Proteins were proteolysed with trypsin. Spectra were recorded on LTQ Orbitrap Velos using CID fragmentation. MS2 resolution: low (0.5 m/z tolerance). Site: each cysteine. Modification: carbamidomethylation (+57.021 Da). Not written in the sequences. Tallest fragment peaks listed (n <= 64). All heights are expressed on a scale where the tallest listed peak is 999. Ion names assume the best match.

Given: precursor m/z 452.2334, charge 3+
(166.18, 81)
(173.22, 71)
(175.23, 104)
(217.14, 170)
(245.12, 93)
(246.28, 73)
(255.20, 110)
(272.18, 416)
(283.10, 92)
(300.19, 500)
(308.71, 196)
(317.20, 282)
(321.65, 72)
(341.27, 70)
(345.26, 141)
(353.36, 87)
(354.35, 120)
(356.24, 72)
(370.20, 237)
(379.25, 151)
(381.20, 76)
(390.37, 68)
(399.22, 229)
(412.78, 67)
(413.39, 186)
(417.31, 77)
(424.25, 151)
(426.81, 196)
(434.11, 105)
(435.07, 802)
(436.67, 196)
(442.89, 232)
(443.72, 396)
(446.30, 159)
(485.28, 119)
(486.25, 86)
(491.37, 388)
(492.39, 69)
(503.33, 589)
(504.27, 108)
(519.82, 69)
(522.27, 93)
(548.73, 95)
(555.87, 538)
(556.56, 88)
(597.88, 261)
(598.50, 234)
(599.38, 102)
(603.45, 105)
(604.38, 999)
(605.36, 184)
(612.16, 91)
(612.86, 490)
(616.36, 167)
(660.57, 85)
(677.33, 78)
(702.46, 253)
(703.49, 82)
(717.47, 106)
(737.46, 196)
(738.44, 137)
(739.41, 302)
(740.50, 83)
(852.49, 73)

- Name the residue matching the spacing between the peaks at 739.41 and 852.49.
  That is a gap of 113.08, so it matches leucine or isoleucine (L/I) (residue mass 113.08).

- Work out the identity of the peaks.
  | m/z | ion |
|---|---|
| 175.23 | y1 +R |
| 317.20 | y3 +AA |
| 446.30 | y4 +E |
| 503.33 | y5 +G |
| 616.36 | y6 +L |
| 308.71 | y6 2+ |
| 245.12 | b2 +ML |
| 739.41 | b6 |
| 370.20 | b6 2+ |
| 852.49 | b7 +L |
| 426.81 | b7 2+ |
| 519.82 | b9 2+ +GE |
| 485.28 | y5-H2O |
| 217.14 | a2 |
| 504.27 | y5 M+1 |
| 740.50 | b6 M+1 |

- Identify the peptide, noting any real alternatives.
  MLDHLELGEAAR
Reliability: near certain, 99%

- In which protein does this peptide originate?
  Isocitrate dehydrogenase, NAD-dependent (MXAN_6337, Q1CYR1), residues 286 to 297.

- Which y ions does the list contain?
  y1, y3, y4, y5 and y6.

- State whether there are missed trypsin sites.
  The peptide contains none.

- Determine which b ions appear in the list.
  b2, b6, b7 and b9.